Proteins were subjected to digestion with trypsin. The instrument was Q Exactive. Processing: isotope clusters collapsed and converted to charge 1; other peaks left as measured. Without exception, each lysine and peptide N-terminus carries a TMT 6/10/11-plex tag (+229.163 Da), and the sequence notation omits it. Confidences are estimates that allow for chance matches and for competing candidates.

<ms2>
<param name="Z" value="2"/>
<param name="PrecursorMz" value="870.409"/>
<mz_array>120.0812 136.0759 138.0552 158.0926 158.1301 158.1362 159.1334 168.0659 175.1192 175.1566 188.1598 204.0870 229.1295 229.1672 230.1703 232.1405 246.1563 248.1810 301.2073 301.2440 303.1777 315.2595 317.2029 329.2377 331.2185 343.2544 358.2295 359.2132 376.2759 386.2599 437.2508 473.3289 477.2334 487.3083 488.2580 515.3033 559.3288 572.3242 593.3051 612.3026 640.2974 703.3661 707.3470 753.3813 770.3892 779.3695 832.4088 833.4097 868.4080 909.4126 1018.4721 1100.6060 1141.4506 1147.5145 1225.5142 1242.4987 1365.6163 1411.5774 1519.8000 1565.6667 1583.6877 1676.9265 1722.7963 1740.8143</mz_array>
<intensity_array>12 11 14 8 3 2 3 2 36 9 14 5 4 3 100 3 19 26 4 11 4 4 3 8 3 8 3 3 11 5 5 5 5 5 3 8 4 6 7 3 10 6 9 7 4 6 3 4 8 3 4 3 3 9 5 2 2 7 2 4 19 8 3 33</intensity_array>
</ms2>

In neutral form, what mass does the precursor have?
Computed: 1738.803 Da. Method: (m/z − 1.00728) × 2.

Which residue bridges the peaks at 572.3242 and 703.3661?
It works out to 131.0419, which fits methionine (M) (residue mass 131.0405).

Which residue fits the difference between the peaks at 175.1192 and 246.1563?
A gap of 71.0371 fits alanine (A), residue mass 71.0371.

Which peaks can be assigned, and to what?
175.1192 -> y1 +R | 246.1563 -> y2 +A | 593.3051 -> y5 +FAE | 779.3695 -> y7 +GE | 1225.5142 -> y11 | 1411.5774 -> y13 +GE | 329.2377 -> b1 +V | 386.2599 -> b2 +G | 515.3033 -> b3 +E | 572.3242 -> b4 +G | 703.3661 -> b5 +M | 832.4088 -> b6 +E | 1018.4721 -> b8 +EG | 1147.5145 -> b9 +E | 1365.6163 -> b11 +FA | 158.0926 -> y1-NH3 | 229.1295 -> y2-NH3 | 301.2440 -> a1 | 487.3083 -> a3 | 120.0812 -> immonium F | 230.1703 -> tag ion

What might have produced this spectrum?
VGEGMEEGEFAEAR [0.99]

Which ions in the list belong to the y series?
y1, y2, y5, y7, y11 and y13.

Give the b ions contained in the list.
b1, b2, b3, b4, b5, b6, b8, b9 and b11.

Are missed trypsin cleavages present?
Zero missed sites.

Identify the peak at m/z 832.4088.
The ion at m/z 832.4088 is b6, corresponding to the first 6 residues (VGEGME), charge 1+.